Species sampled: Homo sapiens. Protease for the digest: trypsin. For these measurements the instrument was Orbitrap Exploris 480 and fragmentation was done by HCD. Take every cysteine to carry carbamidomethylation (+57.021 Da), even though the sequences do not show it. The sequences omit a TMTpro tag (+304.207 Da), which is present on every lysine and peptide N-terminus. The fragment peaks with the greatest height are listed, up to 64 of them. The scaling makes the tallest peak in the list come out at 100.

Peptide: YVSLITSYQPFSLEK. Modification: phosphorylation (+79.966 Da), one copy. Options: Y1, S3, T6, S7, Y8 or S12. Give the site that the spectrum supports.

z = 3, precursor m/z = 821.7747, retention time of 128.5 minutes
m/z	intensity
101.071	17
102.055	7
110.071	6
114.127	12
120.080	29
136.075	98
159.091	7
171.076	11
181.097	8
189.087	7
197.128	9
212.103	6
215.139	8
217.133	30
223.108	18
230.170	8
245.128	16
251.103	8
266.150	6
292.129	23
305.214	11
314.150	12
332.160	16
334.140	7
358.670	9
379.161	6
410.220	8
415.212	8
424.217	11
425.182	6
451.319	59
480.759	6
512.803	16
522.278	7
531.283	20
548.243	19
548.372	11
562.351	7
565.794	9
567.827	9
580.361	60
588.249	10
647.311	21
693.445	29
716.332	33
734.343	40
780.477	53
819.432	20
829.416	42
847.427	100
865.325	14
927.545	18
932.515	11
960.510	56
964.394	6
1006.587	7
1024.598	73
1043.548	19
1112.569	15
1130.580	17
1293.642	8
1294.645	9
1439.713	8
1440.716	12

The modification lies on Y1, hence Y[+79.9663]VSLITSYQPFSLEK. Y1 accounts for b(1) at 548.243 and b(2) at 647.311, which S3 cannot do. Ion evidence (b(3) at 734.343, b(4) at 847.427 and b(5) at 960.510) fits Y1, not T6. b(3) at 734.343, b(4) at 847.427 and b(5) at 960.510: consistent with Y1, not with S7.

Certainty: firm
Interpreted peaks: Imm-Q = 101.071, Imm-E = 102.055, Imm-F = 120.080, Imm-Y = 136.075, internal TS-H2O = 171.076, internal TS = 189.087, internal IT-H2O = 197.128, internal IT = 215.139, internal PF-CO = 217.133, internal SY-CO = 223.108, internal PF = 245.128, internal SY = 251.103, internal YQ = 292.129, tag ion = 305.214, internal PFS-H2O = 314.150, internal PFS = 332.160, internal SYQ = 379.161, y(1) = 451.319, y(6) 2+ = 512.803, b(1) = 548.243, y(2)-H2O = 562.351, y(7)-H2O 2+ = 567.827, y(2) = 580.361, b(2) = 647.311, y(3) = 693.445, b(3)-H2O = 716.332, b(3) = 734.343, y(4) = 780.477, a(4) = 819.432, b(4)-H2O = 829.416, b(4) = 847.427, y(5) = 927.545, a(5) = 932.515, b(5) = 960.510, y(6)-H2O = 1006.587, y(6) = 1024.598, b(6)-H2O = 1043.548, b(7)-H2O = 1130.580, b(8)-H2O = 1293.642, b(8)-H2O isotope = 1294.645, b(9) = 1439.713, b(9) isotope = 1440.716